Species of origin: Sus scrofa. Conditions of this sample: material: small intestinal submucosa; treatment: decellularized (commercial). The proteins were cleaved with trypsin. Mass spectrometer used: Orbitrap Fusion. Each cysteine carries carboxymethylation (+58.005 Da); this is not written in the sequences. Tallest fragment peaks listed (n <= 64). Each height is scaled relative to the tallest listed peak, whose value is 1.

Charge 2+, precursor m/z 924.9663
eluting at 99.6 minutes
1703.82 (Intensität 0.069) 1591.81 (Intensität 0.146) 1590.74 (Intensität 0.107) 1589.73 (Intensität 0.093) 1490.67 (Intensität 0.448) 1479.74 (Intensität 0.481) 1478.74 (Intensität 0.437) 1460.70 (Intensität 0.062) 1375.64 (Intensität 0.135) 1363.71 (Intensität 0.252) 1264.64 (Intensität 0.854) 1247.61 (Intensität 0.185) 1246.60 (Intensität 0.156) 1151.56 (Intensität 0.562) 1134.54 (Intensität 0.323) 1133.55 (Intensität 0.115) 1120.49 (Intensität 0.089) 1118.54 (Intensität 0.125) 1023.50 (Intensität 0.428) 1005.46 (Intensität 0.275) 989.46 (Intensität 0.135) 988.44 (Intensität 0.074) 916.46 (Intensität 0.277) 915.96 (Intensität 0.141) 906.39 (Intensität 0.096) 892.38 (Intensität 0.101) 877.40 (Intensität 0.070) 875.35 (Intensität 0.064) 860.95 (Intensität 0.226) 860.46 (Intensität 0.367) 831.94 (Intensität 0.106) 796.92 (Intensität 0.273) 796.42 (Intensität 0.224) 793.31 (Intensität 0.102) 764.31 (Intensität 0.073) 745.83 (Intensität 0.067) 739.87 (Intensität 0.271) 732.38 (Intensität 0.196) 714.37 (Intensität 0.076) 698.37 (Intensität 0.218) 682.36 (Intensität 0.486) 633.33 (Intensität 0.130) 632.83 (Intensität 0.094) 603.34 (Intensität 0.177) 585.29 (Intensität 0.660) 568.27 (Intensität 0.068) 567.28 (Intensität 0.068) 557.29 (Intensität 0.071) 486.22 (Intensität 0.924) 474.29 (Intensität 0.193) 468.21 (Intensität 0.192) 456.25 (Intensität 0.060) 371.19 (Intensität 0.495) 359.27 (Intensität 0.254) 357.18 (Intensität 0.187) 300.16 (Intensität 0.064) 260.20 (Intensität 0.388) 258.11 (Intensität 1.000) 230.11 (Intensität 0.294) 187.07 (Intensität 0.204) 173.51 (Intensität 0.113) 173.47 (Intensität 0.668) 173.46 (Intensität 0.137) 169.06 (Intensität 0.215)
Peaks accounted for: none
Candidate: none found
Observed mass: 1847.918 Da